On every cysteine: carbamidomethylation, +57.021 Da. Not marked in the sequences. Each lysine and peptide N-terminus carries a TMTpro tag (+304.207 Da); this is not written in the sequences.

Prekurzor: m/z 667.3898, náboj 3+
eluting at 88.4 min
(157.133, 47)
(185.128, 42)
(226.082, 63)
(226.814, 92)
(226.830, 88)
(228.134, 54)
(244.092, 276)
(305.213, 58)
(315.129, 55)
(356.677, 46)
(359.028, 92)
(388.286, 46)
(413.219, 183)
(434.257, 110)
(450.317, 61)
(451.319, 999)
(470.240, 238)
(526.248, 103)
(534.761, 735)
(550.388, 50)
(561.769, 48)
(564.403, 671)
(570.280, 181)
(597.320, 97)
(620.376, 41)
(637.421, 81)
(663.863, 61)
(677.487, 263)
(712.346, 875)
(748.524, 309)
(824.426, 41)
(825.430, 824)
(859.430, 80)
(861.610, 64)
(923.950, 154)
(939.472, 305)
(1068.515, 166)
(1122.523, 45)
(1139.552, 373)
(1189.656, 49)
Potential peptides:
- Q(deam)YDINEAIALLK (almost certain)
Modifications: deamidation on Q1; Formula: C79[13C]14H152N16[15N]4O27; Precursor error: -0.6 ppm; Explained intensity: 70%; Precursor neutral mass: 1999.148 Da
Fragment annotation: y1 451.319, b3 712.346, b4 825.430, y2 564.403, b7 1139.552, y4 748.524, b5 939.472, int. NE 244.092, y3 677.487, b6 1068.515, b1 434.257, b2 597.320, y5 861.610, int. NE-H2O 226.082, intact tag 305.213, int. NEA 315.129, int. IN 228.134, int. AI-CO 157.133, b7-NH3 1122.523, int. AI 185.128

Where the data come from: Protein digestion was performed with trypsin. MS used: Orbitrap Fusion Lumos.